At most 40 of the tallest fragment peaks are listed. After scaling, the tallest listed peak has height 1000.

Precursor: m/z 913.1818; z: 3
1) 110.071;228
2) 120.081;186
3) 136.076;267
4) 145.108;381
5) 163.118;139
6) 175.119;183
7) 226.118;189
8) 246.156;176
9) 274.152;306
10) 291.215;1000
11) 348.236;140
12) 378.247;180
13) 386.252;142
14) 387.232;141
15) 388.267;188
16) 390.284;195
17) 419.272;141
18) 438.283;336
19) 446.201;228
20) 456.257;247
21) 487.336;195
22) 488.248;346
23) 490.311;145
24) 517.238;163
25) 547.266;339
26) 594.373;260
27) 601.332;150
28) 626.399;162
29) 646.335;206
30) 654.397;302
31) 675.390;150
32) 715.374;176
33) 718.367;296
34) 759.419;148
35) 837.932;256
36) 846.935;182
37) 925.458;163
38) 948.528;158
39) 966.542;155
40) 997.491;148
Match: (itraq4)-LEGPLPASGVSPGAIVTVTATGQAAGK(itraq4) (90%)
Theoretical neutral mass: 2736.5265 Da; Error: -1.1 ppm; Intensity explained: 37%; Source protein: Iron-sulfur cluster assembly factor IBA57, mitochondrial (Iba57, Q8CAK1); Residues: 285-311; Order not fixed by the main ion series: L1-E2, G3-L5, P6-G9, V10-V18, T19-T21, G22-Q23
Explained peaks:
1) 110.071;228 <unassigned>
2) 120.081;186 <unassigned>
3) 136.076;267 <unassigned>
4) 145.108;381 <cleaved tag>
5) 163.118;139 <unassigned>
6) 175.119;183 <unassigned>
7) 226.118;189 <PGA internal>
8) 246.156;176 <unassigned>
9) 274.152;306 <unassigned>
10) 291.215;1000 <y1>
11) 348.236;140 <y2>
12) 378.247;180 <unassigned>
13) 386.252;142 <unassigned>
14) 387.232;141 <b2>
15) 388.267;188 <unassigned>
16) 390.284;195 <unassigned>
17) 419.272;141 <y3>
18) 438.283;336 <unassigned>
19) 446.201;228 <unassigned>
20) 456.257;247 <unassigned>
21) 487.336;195 <unassigned>
22) 488.248;346 <unassigned>
23) 490.311;145 <y4>
24) 517.238;163 <unassigned>
25) 547.266;339 <unassigned>
26) 594.373;260 <unassigned>
27) 601.332;150 <y5-NH3>
28) 626.399;162 <a5>
29) 646.335;206 <unassigned>
30) 654.397;302 <b5>
31) 675.390;150 <y6>
32) 715.374;176 <unassigned>
33) 718.367;296 <unassigned>
34) 759.419;148 <y7-NH3>
35) 837.932;256 <unassigned>
36) 846.935;182 <unassigned>
37) 925.458;163 <unassigned>
38) 948.528;158 <y9>
39) 966.542;155 <b9>
40) 997.491;148 <unassigned>

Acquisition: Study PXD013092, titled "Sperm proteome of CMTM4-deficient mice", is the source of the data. Organism(s): Mus musculus. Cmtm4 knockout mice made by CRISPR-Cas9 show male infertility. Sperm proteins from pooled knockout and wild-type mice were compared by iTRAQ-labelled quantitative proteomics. Sample details: material: sperm; itraq mix: Cmtm4 knockout and wild type. Peptides were produced with trypsin as the protease. Which instrument? Q Exactive.